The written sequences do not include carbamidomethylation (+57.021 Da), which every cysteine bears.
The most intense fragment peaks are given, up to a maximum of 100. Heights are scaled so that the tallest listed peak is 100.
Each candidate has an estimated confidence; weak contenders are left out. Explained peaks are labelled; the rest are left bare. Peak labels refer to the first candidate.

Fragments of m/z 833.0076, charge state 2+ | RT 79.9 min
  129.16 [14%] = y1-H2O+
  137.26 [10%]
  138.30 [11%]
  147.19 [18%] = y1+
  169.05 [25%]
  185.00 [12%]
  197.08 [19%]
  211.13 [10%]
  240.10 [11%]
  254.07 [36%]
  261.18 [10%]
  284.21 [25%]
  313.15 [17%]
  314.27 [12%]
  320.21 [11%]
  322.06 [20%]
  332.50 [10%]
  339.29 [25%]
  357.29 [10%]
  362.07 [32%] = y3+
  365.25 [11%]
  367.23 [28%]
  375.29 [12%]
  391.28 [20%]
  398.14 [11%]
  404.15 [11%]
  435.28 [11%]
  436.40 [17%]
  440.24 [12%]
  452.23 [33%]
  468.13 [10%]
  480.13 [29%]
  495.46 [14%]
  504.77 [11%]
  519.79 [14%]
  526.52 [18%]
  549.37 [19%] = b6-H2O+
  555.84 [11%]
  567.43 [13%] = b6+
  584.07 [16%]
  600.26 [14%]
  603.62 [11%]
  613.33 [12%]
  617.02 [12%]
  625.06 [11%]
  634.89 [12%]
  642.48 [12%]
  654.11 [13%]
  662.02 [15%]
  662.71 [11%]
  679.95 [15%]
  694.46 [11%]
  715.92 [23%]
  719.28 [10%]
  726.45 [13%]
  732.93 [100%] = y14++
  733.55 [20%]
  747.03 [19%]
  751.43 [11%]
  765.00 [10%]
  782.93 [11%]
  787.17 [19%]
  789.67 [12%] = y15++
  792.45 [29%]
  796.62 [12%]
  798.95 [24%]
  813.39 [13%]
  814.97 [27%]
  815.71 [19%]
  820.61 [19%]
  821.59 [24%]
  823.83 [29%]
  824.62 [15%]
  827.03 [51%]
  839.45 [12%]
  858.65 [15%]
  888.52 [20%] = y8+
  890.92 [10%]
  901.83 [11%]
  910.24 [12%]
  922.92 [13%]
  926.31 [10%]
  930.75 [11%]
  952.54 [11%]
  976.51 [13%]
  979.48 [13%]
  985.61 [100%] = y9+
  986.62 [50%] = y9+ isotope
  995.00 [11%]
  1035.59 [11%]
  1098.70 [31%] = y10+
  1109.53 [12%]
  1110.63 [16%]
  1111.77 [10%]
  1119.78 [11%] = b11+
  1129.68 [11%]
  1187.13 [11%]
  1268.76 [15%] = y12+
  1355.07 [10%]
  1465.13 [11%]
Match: SIPVGLLPWGVAISKK
Est. probability: 0.99
Mods: none | Elemental formula: C80H133N19O19 | Theoretical neutral mass: 1664.0025 Da | Explained intensity: 24% | Cleavages seen: 9 of 15 | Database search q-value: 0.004

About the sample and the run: Sample organism: Methylorubrum extorquens PA1. The sample: strain: PA1; material: bacterial cells; setting: in planta (Arabidopsis thaliana phyllosphere). Proteolysis was carried out with trypsin. Recorded with HCD fragmentation (instrument: Orbitrap Fusion). MS2 resolution: low (0.5 m/z tolerance).